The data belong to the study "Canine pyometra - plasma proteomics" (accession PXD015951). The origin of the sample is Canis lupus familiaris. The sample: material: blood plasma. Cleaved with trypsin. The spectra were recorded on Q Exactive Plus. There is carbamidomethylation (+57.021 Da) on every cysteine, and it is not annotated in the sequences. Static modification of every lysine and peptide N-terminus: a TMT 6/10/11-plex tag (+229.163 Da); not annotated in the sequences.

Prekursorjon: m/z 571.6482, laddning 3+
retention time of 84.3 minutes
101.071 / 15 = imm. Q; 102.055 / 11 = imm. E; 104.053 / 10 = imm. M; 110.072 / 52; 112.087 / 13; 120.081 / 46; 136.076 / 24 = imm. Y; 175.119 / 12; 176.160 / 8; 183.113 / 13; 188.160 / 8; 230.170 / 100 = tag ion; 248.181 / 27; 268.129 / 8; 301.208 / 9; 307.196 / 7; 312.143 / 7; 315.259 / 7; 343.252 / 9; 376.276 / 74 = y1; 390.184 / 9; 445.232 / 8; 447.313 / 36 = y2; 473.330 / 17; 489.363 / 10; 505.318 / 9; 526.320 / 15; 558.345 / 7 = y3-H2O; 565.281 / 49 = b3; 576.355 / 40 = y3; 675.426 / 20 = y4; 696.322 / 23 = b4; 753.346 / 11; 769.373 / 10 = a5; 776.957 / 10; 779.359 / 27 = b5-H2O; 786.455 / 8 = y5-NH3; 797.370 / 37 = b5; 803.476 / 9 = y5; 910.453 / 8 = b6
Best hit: GYDMTIQVEAK
Match probability: 0.99
Could also be: none
Elemental formula: C70[13C]8H127N15[15N]2O23S
Calculated mass: 1711.9221 Da
Precursor mass error: +0.4 ppm
Share of listed intensity explained: 62%
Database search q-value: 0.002
Stretches of unproven order: G1-D3